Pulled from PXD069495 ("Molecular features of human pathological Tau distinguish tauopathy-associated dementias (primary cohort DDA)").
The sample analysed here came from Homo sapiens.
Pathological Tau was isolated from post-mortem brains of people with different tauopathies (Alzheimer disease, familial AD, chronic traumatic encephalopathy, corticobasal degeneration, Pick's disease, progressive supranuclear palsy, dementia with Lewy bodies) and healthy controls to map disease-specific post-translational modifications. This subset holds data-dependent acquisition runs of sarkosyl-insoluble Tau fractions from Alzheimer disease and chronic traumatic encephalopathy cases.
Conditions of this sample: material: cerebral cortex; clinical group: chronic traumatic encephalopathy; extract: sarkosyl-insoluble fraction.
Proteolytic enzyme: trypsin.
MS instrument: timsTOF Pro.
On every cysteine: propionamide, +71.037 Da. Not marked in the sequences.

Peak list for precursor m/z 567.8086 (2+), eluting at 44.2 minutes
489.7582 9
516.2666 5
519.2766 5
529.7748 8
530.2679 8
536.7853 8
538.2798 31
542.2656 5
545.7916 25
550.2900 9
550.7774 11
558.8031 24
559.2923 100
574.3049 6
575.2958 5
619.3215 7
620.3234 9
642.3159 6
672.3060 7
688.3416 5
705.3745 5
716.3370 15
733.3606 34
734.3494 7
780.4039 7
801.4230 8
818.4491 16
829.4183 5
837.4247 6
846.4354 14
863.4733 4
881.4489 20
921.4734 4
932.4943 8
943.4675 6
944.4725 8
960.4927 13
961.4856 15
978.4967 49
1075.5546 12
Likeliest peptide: RPTYTNLNR 0.99
PTMs: none
Share of listed intensity explained: 65%
Bond coverage: 7 of 8
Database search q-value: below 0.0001
Precursor neutral mass: 1133.603 Da
Specificity: one end was not made by the enzyme
Order not shown by the fragments: Y4-T5
Peak labels: 780.4039 y6 | 881.4489 y7 | 978.4967 y8 | 489.7582 y8^2+ | 619.3215 b5 | 733.3606 b6 | 846.4354 b7 | 960.4927 b8 | 961.4856 y8-NH3 | 716.3370 b6-NH3 | 829.4183 b7-NH3 | 943.4675 b8-NH3 | 705.3745 a6 | 818.4491 a7 | 932.4943 a8 | 558.8031 prec-H2O^2+ | 559.2923 prec-NH3^2+ | 944.4725 b8-NH3 isotope